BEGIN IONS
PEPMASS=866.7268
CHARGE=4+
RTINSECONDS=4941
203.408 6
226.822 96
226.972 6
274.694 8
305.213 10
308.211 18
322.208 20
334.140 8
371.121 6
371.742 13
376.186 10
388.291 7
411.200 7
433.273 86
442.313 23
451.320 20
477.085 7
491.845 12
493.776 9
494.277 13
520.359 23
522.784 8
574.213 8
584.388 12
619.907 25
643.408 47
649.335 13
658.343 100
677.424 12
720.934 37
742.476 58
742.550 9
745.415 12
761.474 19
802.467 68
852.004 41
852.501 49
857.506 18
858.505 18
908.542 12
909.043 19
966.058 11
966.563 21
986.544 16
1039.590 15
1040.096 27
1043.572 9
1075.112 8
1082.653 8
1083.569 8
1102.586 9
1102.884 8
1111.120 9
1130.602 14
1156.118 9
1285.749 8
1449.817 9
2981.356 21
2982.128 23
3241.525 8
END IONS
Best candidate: (tmtpro)-QPIVDEGSNAAFDIVYSDAQGVK(tmtpro)K(tmtpro), firm
Modifications: a TMTpro tag on the N-terminus, a TMTpro tag on K23 and a TMTpro tag on K24
Theoretical neutral mass: 3462.8816 Da
Explained intensity: 59%
Cleavages seen: 21 of 23
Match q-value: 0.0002
Precursor neutral mass: 3462.878 Da
Stretches of unproven order: P2-I3, N9-A10
Peak identities:
- 451.320: y1
- 442.313: y2++
- 491.845: y3++
- 520.359: y4++
- 584.388: y5++
- 619.907: y6++
- 677.424: y7++
- 720.934: y8++
- 802.467: y9++
- 852.004: y10++
- 908.542: y11++
- 966.058: y12++
- 1039.590: y13++
- 1075.112: y14++
- 433.273: b1
- 643.408: b3
- 742.476: b4
- 857.506: b5
- 986.544: b6
- 1043.572: b7
- 1130.602: b8
- 334.140: internal-AFD
- 376.186: internal-FDI
- 305.213: intact tag
- 852.501: y10++ M+1
- 858.505: b5 M+1
- 909.043: y11++ M+1
- 966.563: y12++ M+1
- 1040.096: y13++ M+1

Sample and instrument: The protein sample was treated with trypsin for digestion. Recorded on Orbitrap Fusion Lumos.